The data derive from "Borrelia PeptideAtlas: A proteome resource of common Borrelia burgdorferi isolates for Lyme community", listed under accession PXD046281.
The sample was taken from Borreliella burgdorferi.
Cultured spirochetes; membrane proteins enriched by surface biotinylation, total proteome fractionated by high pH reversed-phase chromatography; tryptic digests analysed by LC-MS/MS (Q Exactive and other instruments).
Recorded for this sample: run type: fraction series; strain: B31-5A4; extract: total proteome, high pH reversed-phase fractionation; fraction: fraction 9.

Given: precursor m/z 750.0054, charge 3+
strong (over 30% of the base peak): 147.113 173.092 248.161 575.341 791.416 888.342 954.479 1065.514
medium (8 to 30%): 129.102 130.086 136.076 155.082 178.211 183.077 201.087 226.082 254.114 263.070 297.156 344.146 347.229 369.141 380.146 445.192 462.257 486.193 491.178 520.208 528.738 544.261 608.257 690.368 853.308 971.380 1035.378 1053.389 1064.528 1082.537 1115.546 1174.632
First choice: EAADM(ox)KEDM(ox)IQYTDLDVTK - secure
Explained intensity: 81%; Cleavages seen: 11 of 18; Neutral mass: 2246.994 Da
What each peak is: {"129.102": "y1-18", "130.086": "y1-17", "136.076": "immonium Y", "147.113": "y1", "173.092": "a2", "183.077": "b2-18", "201.087": "b2", "248.161": "y2", "254.114": "b3-18", "263.070": "internal DM(ox)", "344.146": "internal DLD", "347.229": "y3", "369.141": "b4-18", "380.146": "internal YTD", "445.192": "internal TDLD", "462.257": "y4", "520.208": "internal DM(ox)KE", "575.341": "y5", "690.368": "y6", "791.416": "y7", "888.342": "b8-18", "954.479": "y8", "1035.378": "b9-18", "1053.389": "b9", "1064.528": "y9-18", "1065.514": "y9-17", "1082.537": "y9"}